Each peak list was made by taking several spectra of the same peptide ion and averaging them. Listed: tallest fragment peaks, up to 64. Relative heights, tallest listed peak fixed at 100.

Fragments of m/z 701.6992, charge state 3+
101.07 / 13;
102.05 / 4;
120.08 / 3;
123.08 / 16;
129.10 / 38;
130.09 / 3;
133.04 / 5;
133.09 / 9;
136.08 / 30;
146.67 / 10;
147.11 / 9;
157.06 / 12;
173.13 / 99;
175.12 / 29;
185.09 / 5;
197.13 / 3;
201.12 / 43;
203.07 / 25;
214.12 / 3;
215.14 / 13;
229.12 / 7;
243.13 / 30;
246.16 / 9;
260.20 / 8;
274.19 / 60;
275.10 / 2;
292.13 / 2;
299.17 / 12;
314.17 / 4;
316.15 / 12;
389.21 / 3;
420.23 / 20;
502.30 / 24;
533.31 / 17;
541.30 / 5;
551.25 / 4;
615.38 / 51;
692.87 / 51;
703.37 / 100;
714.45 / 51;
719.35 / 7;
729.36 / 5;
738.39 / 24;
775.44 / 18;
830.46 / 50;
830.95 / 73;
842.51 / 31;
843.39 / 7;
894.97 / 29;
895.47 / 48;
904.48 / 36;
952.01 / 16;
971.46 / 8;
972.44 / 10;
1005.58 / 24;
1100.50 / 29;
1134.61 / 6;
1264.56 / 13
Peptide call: AELERQNQEYQVLLDVR
Estimated probability: 99%
Modifications: none; Molecular formula: C90H147N27O31; Matched intensity: 37%; Bond coverage: 12 of 16; Residues the ladder does not order: A1-E2, R5-Q8
Annotated peaks: y13++ at 830.95, y2+ at 274.19, y5+ at 615.38, y6+ at 714.45, y14++ at 895.47, y7+ at 842.51, immonium Y at 136.08, y1+ at 175.12, y8+ at 1005.58, y4+ at 502.30, y15++ at 952.01, immonium Q at 101.07, y9+ at 1134.61, b3+ at 314.17, immonium E at 102.05, y3+ at 389.21

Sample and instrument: The biological material was derived from Homo sapiens. The peptide ions were fragmented by HCD.